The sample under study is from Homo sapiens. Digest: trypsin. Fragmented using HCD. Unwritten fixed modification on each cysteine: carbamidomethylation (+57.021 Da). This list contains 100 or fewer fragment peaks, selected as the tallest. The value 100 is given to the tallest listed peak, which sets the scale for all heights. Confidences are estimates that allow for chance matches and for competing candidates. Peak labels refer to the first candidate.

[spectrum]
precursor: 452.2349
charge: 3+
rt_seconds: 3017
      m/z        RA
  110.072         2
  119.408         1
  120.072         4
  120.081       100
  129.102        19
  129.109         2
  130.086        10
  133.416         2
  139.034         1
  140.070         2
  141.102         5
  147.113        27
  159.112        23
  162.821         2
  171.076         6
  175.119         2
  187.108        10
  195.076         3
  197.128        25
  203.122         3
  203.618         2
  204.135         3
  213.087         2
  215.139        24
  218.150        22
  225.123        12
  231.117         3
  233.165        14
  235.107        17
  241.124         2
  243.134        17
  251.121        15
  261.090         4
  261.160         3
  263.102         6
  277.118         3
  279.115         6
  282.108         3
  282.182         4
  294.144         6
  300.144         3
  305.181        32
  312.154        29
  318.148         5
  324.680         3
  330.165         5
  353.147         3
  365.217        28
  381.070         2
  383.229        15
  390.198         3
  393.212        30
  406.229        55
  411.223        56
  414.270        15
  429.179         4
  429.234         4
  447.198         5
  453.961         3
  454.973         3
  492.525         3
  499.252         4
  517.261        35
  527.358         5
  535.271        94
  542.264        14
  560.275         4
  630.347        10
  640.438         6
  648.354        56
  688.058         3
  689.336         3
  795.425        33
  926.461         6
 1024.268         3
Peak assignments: y1 +K 147.11 | y2 +A 218.15 | y3 +S 305.18 | y4 +T 406.23 | y4(2+) 203.62 | y5 +E 535.27 | y6 +I 648.35 | y6(2+) 324.68 | y7 +F 795.43 | y8 +M 926.46 | b2 +EL 243.13 | b3 +S 330.17 | b4 +V 429.23 | b5 +M 560.28 | y1-18 129.10 | y1-17 130.09 | y5-18 517.26 | y6-18 630.35 | b2-18 225.12 | b3-18 312.15 | b4-18 411.22 | b5-18 542.26 | b6-18 689.34 | a2 215.14 | internal SV-28 159.11 | internal SV 187.11 | internal VM-28 203.12 | internal VM 231.12 | internal FI-28 233.17 | internal MF-28 251.12 | internal FI 261.16 | internal MF 279.12 | internal SVM 318.15 | internal FIE 390.20 | F immonium 120.08
Suggested sequence: ELSVMFIETSAK (very high)
Mods: none; Elemental formula: C60H99N13O20S; Share of listed intensity explained: 76%; Backbone bonds with an ion: 10 of 11; Source protein: Ras-related protein Rab-6B (RAB6B, Q9NRW1); Residues the ladder does not order: E1-L2